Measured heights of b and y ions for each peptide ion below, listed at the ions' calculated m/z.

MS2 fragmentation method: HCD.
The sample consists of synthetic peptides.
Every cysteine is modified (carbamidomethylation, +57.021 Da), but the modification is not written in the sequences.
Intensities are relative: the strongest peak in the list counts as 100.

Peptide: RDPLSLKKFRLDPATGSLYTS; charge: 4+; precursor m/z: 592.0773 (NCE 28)
  [106.05, 22%] "y1"
  [207.10, 63%] "y2"
  [370.16, 5%] "y3"
  [490.62, 60%] "b12+++"
  [546.65, 5%] "b14+++"
  [569.30, 6%] "b5"
  [580.34, 8%] "b15+++"
  [599.34, 13%] "b16+++"
  [628.35, 85%] "b17+++"
  [628.68, 95%] "y17+++"
  [666.05, 94%] "b18+++"
  [666.37, 100%] "y18+++"
  [682.39, 6%] "b6"
  [720.40, 77%] "b19+++"
  [735.43, 22%] "b12++"
  [754.09, 17%] "b20+++"
  [810.48, 4%] "b7"
  [819.48, 5%] "b14++"
  [898.51, 4%] "b16++"
  [899.00, 3%] "y16++"
  [942.03, 27%] "b17++"
  [942.51, 20%] "y17++"
  [998.57, 56%] "b18++"
  [999.06, 54%] "y18++"

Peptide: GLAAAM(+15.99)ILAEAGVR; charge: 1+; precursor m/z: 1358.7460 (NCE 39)
  [171.11, 12%] "b2"
  [175.12, 73%] "y1"
  [242.15, 38%] "b3"
  [274.19, 9%] "y2"
  [313.19, 38%] "b4"
  [331.21, 18%] "y3"
  [384.22, 35%] "b5"
  [402.25, 100%] "y4"
  [531.29, 7%] "y5"
  [602.33, 9%] "y6"
  [715.41, 16%] "y7"
  [828.49, 22%] "y8"

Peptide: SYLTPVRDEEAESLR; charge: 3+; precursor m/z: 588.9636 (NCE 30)
  [175.12, 4%] "y1"
  [251.10, 32%] "b2"
  [364.19, 7%] "b3"
  [375.24, 4%] "y3"
  [465.23, 4%] "b4"
  [504.28, 2%] "y4"
  [552.77, 2%] "y9++"
  [575.31, 4%] "y5"
  [602.30, 2%] "y10++"
  [650.83, 81%] "y11++"
  [701.35, 68%] "y12++"
  [704.36, 3%] "y6"
  [757.89, 100%] "y13++"
  [833.40, 2%] "y7"
  [839.43, 2%] "y14++"
  [948.43, 1%] "y8"

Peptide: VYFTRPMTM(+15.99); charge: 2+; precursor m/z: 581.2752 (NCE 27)
  [166.05, 12%] "y1"
  [263.14, 27%] "b2"
  [267.10, 5%] "y2"
  [410.21, 2%] "b3"
  [450.21, 4%] "y7++"
  [495.19, 6%] "y4"
  [531.74, 4%] "y8++"
  [651.30, 7%] "y5"
  [667.36, 7%] "b5"
  [752.34, 31%] "y6"
  [895.45, 3%] "b7"
  [899.41, 100%] "y7"
  [996.50, 4%] "b8"
  [1062.47, 15%] "y8"

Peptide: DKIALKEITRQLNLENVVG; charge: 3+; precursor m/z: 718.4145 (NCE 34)
  [175.11, 49%] "y2"
  [244.13, 18%] "b2"
  [357.21, 14%] "b3"
  [428.25, 15%] "b4"
  [541.33, 14%] "b5"
  [584.86, 2%] "b10++"
  [648.89, 4%] "b11++"
  [669.43, 5%] "b6"
  [705.43, 12%] "b12++"
  [762.45, 44%] "b13++"
  [798.47, 4%] "b7"
  [818.99, 34%] "b14++"
  [883.51, 46%] "b15++"
  [911.56, 3%] "b8"
  [940.53, 100%] "b16++"
  [990.07, 25%] "b17++"
  [1168.70, 1%] "b10"

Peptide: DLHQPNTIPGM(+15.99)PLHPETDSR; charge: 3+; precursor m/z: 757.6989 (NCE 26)
  [262.15, 59%] "y2"
  [366.18, 40%] "b3"
  [421.19, 4%] "y7++"
  [478.23, 3%] "y4"
  [494.24, 79%] "b4"
  [526.26, 8%] "y9++"
  [610.79, 1%] "b11++"
  [676.82, 45%] "y12++"
  [704.32, 36%] "y6"
  [705.33, 13%] "b6"
  [733.36, 4%] "y13++"
  [784.39, 13%] "b14++"
  [806.38, 5%] "b7"
  [840.90, 1%] "y15++"
  [841.38, 13%] "y7"
  [889.43, 100%] "y16++"
  [897.44, 1%] "b16++"
  [919.46, 19%] "b8"
  [953.46, 8%] "y17++"
  [954.46, 8%] "y8"
  [1005.47, 24%] "b18++"
  [1051.52, 11%] "y9"
  [1220.57, 4%] "b11"
  [1352.63, 13%] "y12"

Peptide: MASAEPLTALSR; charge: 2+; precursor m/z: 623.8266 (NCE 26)
  [203.08, 15%] "b2"
  [262.15, 2%] "y2"
  [290.12, 8%] "b3"
  [361.15, 5%] "b4"
  [375.24, 2%] "y3"
  [379.23, 10%] "y7++"
  [443.75, 2%] "y8++"
  [446.27, 4%] "y4"
  [490.20, 18%] "b5"
  [522.79, 4%] "y10++"
  [547.32, 4%] "y5"
  [558.31, 2%] "y11++"
  [660.40, 2%] "y6"
  [757.46, 100%] "y7"
  [886.50, 19%] "y8"
  [957.54, 10%] "y9"
  [1044.57, 24%] "y10"
  [1115.61, 6%] "y11"

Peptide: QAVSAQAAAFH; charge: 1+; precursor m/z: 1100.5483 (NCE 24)
  [156.08, 11%] "y1"
  [303.15, 13%] "y2"
  [374.18, 33%] "y3"
  [445.22, 37%] "y4"
  [457.24, 12%] "b5"
  [516.26, 51%] "y5"
  [585.30, 15%] "b6"
  [644.32, 29%] "y6"
  [656.34, 28%] "b7"
  [715.35, 10%] "y7"
  [727.37, 45%] "b8"
  [798.41, 94%] "b9"
  [802.38, 37%] "y8"
  [901.45, 19%] "y9"
  [945.48, 100%] "b10"

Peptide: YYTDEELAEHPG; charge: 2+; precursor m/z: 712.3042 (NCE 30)
  [173.09, 38%] "y2"
  [310.15, 41%] "y3"
  [327.13, 53%] "b2"
  [428.18, 10%] "b3"
  [439.19, 16%] "y4"
  [510.23, 35%] "y5"
  [543.21, 5%] "b4"
  [549.24, 2%] "y10++"
  [623.31, 28%] "y6"
  [626.26, 2%] "b10++"
  [630.77, 4%] "y11++"
  [672.25, 2%] "b5"
  [752.36, 22%] "y7"
  [801.29, 3%] "b6"
  [881.40, 23%] "y8"
  [996.43, 36%] "y9"
  [1097.47, 100%] "y10"
  [1251.52, 3%] "b10"
  [1260.54, 12%] "y11"

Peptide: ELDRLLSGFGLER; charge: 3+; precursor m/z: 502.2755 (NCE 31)
  [175.12, 14%] "y1"
  [209.13, 1%] "y3++"
  [243.13, 2%] "b2"
  [304.16, 12%] "y2"
  [311.17, 12%] "y5++"
  [383.20, 2%] "y7++"
  [417.25, 13%] "y3"
  [474.27, 100%] "y4"
  [514.26, 4%] "b4"
  [574.33, 5%] "y10++"
  [621.34, 24%] "y5"
  [627.35, 12%] "b5"
  [631.85, 29%] "y11++"
  [678.36, 34%] "y6"
  [688.39, 6%] "y12++"
  [740.43, 9%] "b6"
  [765.39, 66%] "y7"
  [827.46, 3%] "b7"
  [878.47, 3%] "y8"
  [884.48, 12%] "b8"
  [1088.57, 1%] "b10"

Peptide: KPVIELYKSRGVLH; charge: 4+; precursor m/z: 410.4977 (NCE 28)
  [156.08, 31%] "y1"
  [226.15, 2%] "b2"
  [269.16, 4%] "y2"
  [320.52, 5%] "y8+++"
  [325.22, 5%] "b3"
  [334.70, 5%] "y6++"
  [358.21, 9%] "y9+++"
  [398.74, 18%] "y7++"
  [425.25, 1%] "y4"
  [438.31, 7%] "b4"
  [438.92, 4%] "y11+++"
  [471.95, 5%] "y12+++"
  [480.27, 29%] "y8++"
  [495.30, 1%] "b13+++"
  [504.30, 100%] "y13+++"
  [536.82, 20%] "y9++"
  [567.35, 9%] "b5"
  [601.34, 20%] "y10++"
  [657.88, 56%] "y11++"
  [668.38, 5%] "y6"
  [680.43, 4%] "b6"
  [707.41, 13%] "y12++"
  [796.48, 3%] "y7"
  [959.54, 2%] "y8"